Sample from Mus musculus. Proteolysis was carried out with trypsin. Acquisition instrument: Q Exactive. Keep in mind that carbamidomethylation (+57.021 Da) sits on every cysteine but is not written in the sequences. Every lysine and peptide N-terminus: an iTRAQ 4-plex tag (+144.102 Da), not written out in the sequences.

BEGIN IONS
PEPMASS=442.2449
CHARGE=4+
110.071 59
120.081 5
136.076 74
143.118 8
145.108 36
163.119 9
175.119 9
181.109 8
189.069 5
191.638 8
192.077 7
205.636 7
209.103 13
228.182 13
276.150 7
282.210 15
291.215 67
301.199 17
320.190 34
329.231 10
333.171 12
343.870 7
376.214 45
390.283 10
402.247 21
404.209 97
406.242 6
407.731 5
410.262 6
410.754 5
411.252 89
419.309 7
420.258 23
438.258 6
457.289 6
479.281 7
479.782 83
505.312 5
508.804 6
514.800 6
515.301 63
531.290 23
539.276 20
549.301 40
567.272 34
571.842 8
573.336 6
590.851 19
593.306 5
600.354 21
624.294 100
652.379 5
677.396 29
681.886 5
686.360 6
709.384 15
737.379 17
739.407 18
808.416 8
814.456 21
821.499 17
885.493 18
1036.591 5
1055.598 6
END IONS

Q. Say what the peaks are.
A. 291.22 -> y1, 420.26 -> y2, 549.30 -> y3, 821.50 -> y4, 411.25 -> y4^2, 479.78 -> y5^2, 320.19 -> y5^3, 515.30 -> y6^2, 343.87 -> y6^3, 571.84 -> y7^2, 600.35 -> y8^2, 681.89 -> y9^2, 276.15 -> b1, 333.17 -> b2, 404.21 -> b3, 567.27 -> b4, 624.29 -> b5, 737.38 -> b6, 808.42 -> b7, 402.25 -> y2-H2O, 531.29 -> y3-H2O, 376.21 -> a3, 539.28 -> a4, 709.38 -> a6, 181.11 -> internal AH-CO, 209.10 -> internal AH, 410.26 -> internal HK, 110.07 -> H immonium, 136.08 -> Y immonium, 145.11 -> intact tag

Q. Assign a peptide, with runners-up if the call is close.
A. MGAYGLAHKEEK
Certainty: 99%